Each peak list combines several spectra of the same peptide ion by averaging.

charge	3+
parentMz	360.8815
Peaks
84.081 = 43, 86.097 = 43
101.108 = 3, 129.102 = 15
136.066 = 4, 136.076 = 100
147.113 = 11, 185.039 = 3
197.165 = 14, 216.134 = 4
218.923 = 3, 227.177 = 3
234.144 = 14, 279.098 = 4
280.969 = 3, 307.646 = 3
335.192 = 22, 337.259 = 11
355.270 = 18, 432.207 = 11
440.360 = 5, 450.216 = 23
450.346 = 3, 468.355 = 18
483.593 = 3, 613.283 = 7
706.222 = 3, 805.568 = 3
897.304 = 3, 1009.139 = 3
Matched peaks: y1 = 147.113 | y2 = 234.144 | y3 = 335.192 | y4 = 450.216 | y5 = 613.283 | b3 = 355.270 | b4 = 468.355 | y1-H2O = 129.102 | y2-H2O = 216.134 | y4-H2O = 432.207 | b3-H2O = 337.259 | b4-H2O = 450.346 | a1 = 101.108 | a4 = 440.360 | internal LL = 227.177 | internal YD = 279.098 | immonium K-NH3 = 84.081 | immonium L/I = 86.097 | immonium Y = 136.076
Possible identities:
1. KLLIYDTSK | 99%
Modifications: none; Molecular formula: C50H85N11O15; Theoretical neutral mass: 1079.6227 Da; Share of listed intensity explained: 88%; Bond coverage: 6 of 8; Order not shown by the fragments: K1-L3

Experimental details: Fragmentation: HCD.